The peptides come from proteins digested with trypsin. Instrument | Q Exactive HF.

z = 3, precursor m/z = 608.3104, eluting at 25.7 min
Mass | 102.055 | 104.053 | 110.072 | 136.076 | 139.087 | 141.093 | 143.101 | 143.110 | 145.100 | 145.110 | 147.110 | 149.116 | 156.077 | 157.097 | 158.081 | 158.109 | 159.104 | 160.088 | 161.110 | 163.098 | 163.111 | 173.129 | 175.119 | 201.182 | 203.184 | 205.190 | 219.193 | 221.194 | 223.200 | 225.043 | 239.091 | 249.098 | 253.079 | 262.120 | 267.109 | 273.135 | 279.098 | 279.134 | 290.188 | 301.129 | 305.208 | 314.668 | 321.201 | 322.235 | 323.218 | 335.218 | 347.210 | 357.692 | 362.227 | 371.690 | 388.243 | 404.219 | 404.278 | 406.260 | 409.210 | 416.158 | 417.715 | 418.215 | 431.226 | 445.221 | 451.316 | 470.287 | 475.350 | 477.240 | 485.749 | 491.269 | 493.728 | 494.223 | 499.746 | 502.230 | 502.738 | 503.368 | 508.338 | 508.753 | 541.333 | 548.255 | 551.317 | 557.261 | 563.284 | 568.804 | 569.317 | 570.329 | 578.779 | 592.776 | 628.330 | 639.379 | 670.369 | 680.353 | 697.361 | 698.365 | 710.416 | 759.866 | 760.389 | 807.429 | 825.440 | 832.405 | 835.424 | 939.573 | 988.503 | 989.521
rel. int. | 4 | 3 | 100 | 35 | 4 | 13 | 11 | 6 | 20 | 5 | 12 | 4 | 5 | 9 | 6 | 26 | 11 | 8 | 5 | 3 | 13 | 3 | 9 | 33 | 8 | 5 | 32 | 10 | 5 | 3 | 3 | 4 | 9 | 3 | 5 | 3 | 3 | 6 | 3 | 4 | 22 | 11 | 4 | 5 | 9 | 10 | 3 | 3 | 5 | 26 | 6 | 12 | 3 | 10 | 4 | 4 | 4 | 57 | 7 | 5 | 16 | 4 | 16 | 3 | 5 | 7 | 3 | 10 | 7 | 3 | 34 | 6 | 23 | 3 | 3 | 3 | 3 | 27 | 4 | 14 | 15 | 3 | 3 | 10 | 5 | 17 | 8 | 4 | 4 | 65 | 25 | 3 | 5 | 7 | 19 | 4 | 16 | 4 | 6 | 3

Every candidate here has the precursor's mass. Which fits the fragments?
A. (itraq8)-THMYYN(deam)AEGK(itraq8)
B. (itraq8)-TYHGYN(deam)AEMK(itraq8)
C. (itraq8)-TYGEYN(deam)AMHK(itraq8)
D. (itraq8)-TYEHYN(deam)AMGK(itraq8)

Candidate D. In terms of matched b and y ions, the counts are 3 for A, 3 for B, 3 for C and 15 for D.

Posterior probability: 99%
Fragment annotation: 102.055 [imm. E], 104.053 [imm. M], 110.072 [imm. H], 136.076 [imm. Y], 249.098 [int(EH-H2O)], 267.109 [int(EH)], 273.135 [int(HY-CO)], 279.098 [int(YN(deam))], 301.129 [int(HY)], 406.260 [b1], 409.210 [b4-H2O++], 416.158 [int(HYN(deam))], 418.215 [b4++], 451.316 [y1], 499.746 [b5++], 508.338 [y2], 541.333 [a2], 548.255 [b6-H2O++], 551.317 [b2-H2O], 557.261 [b6++], 563.284 [y7++], 569.317 [b2], 592.776 [b7++], 639.379 [y3], 670.369 [a3], 680.353 [b3-H2O], 698.365 [b3], 710.416 [y4], 807.429 [a4], 825.440 [y5], 835.424 [b4], 988.503 [y6]